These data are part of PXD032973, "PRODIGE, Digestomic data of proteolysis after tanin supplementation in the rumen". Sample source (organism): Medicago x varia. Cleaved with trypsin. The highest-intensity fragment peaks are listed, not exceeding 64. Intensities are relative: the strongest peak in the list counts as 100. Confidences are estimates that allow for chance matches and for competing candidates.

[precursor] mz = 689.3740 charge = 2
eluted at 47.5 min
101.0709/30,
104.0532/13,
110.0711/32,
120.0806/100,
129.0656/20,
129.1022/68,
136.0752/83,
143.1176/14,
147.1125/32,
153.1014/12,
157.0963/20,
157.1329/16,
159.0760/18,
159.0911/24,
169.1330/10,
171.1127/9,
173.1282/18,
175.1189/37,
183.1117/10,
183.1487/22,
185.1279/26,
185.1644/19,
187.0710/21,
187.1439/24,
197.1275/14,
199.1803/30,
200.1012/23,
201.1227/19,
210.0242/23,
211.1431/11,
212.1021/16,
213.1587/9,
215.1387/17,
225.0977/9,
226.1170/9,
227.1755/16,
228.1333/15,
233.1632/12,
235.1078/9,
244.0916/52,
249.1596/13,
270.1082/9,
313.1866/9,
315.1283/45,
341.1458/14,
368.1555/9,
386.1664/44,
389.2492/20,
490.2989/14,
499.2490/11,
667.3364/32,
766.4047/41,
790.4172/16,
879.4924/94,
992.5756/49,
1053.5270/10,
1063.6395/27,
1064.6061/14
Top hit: [Carbamidomethyl]-AADALLVYDITR
Reliability: leaning, 75%
Alternatives: AAD[Carbamidomethyl]ALLVYDITR - doubtful, 10%; something else - doubtful, 15%
Precursor neutral mass: 1376.733 Da
Fragment annotation under the best match:
mz,ion
101.0709,a1
129.0656,b1
136.0752,Imm-Y
175.1189,y1
200.1012,b2
315.1283,b3
368.1555,b4-H2O
386.1664,b4
389.2492,y3
499.2490,b5
667.3364,y5
766.4047,y6
879.4924,y7
992.5756,y8